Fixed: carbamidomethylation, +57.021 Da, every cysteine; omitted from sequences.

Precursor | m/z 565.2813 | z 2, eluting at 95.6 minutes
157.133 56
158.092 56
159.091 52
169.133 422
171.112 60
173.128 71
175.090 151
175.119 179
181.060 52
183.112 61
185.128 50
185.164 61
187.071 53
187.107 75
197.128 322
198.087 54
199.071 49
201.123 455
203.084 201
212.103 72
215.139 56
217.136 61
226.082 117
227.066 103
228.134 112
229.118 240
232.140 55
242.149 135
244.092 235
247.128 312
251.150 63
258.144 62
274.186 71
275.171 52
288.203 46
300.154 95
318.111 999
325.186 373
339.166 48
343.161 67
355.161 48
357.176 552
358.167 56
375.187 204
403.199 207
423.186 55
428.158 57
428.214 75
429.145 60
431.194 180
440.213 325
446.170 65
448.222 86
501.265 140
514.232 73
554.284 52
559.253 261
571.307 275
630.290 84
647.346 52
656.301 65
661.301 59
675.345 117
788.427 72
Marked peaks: {"a2": 175.090, "b2": 203.084, "y2-H2O": 229.118, "y2": 247.128, "int. ADL": 300.154, "b3": 318.111, "int. QPV": 325.186, "int. VQD": 343.161, "y3-H2O": 357.176, "y3": 375.187, "a4": 403.199, "int. ADLQ": 428.214, "b4": 431.194, "int. PVQD": 440.213, "y5-NH3": 554.284, "b5": 559.253, "y5": 571.307, "b6": 656.301}
Call: MADLQPVQDL, high
PTMs: none; Elemental formula: C48H80N12O17S; Mass error: -0.4 ppm; Explained intensity: 51%; Bonds covered: 7 of 9; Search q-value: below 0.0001; Species: Ruegeria pomeroyi; Measured neutral mass: 1128.548 Da; Residues the ladder does not order: M1-A2, D9-L10

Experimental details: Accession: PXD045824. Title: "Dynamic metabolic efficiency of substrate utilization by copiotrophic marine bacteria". The study covers Alteromonas macleodii and Ruegeria pomeroyi DSS-3. Sample conditions: strain: DSS-3; material: cells; medium: acetate. Proteolysis: trypsin. Instrument for these spectra: Orbitrap Fusion.